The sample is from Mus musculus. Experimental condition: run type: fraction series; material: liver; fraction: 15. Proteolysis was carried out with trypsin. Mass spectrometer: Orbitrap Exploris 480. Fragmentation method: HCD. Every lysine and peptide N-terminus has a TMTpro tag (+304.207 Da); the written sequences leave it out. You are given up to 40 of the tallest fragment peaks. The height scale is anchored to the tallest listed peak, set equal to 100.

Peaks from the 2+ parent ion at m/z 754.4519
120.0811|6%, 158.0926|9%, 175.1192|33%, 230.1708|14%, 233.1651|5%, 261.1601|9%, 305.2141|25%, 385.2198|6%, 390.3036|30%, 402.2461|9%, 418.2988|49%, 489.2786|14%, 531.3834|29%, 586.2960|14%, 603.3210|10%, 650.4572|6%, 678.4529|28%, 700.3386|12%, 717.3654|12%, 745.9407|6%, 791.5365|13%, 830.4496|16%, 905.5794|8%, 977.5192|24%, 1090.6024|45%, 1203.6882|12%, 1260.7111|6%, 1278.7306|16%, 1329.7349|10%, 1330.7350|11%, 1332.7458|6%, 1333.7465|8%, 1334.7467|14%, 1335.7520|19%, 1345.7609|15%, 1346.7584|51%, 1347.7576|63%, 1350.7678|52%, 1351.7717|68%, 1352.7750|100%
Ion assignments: 175.1192 y(1), 402.2461 y(4), 489.2786 y(5), 603.3210 y(6), 717.3654 y(7), 830.4496 y(8), 977.5192 y(9), 1090.6024 y(10), 418.2988 b(1), 531.3834 b(2), 678.4529 b(3), 791.5365 b(4), 905.5794 b(5), 158.0926 y(1)-NH3, 385.2198 y(4)-NH3, 586.2960 y(6)-NH3, 700.3386 y(7)-NH3, 390.3036 a(1), 650.4572 a(3), 745.9407 precursor-NH3^2, 233.1651 internal IF-CO, 261.1601 internal IF, 120.0811 imm F, 305.2141 tag ion
Possible sequences:
1. IIFLNNSGGLR (secure)
PTMs: only the fixed ones
Elemental formula: C62[13C]7H115N17[15N]2O18
Calculated mass: 1506.8843 Da
Explained intensity: 48%
Cleavages seen: 8 of 10
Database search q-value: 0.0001
From protein: N-acetylglutamate synthase, mitochondrial (Nags, Q8R4H7)
Residues: 283-293
Organism: Mus musculus
Neutral mass: 1506.889 Da
Residues whose order the peaks leave open: G8-L10